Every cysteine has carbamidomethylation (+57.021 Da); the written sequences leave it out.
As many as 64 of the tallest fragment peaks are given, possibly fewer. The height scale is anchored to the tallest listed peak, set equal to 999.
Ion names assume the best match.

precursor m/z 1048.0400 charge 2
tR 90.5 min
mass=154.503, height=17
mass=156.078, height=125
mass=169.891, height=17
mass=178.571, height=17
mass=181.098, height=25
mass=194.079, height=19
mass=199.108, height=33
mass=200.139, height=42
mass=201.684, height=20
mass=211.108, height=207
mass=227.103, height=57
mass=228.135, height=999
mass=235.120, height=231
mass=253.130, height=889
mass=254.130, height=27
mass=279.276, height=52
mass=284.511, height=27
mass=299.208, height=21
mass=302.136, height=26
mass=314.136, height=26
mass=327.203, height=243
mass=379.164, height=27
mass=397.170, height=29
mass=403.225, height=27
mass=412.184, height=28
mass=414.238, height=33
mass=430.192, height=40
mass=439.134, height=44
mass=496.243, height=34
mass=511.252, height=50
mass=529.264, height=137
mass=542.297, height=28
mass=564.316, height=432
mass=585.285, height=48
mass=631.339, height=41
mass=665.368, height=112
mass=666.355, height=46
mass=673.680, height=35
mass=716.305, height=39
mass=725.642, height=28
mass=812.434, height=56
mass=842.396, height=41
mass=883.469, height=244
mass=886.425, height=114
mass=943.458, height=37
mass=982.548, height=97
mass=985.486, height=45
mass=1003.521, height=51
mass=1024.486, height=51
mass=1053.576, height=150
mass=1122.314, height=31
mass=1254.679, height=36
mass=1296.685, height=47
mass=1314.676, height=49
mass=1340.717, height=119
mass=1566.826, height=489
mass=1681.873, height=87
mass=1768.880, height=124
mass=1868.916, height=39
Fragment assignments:
m/z 156.078: y1 +H
m/z 253.130: y2 +P
m/z 564.316: y5 +PTI
m/z 665.368: y6 +T
m/z 812.434: y7 +F
m/z 883.469: y8 +A
m/z 982.548: y9 +V
m/z 1053.576: y10 +A
m/z 1340.717: y13 +STV
m/z 1566.826: y15 +PE
m/z 1681.873: y16 +D
m/z 1768.880: y17 +S
m/z 228.135: b2 +VQ
m/z 327.203: b3 +V
m/z 414.238: b4 +S
m/z 529.264: b5 +D
m/z 842.396: b8 +PES
m/z 235.120: y2-18
m/z 211.108: b2-17
m/z 511.252: b5-18
m/z 1024.486: b10-18
m/z 200.139: a2
m/z 299.208: a3
m/z 181.098: internal-TP-18
m/z 199.108: internal-TP
m/z 227.103: internal-PE
m/z 302.136: internal-VSD
m/z 314.136: internal-PES
m/z 430.192: internal-QVSD
Leading candidate: VQVSDPESTVAVAFTPTIPH - 99%
Modified residues: none
Elemental formula: C94H147N23O31
Monoisotopic mass: 2094.0633 Da
Intensity explained: 82%
From protein: Cytosolic iron-sulfur assembly component 2B (CIAO2B, Q9Y3D0)
Position in protein: 73-92
Species: Homo sapiens

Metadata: Organism: Homo sapiens. Sample details: material: cultured cells; fraction: HILIC fraction 09. Fragmentation mode: HCD.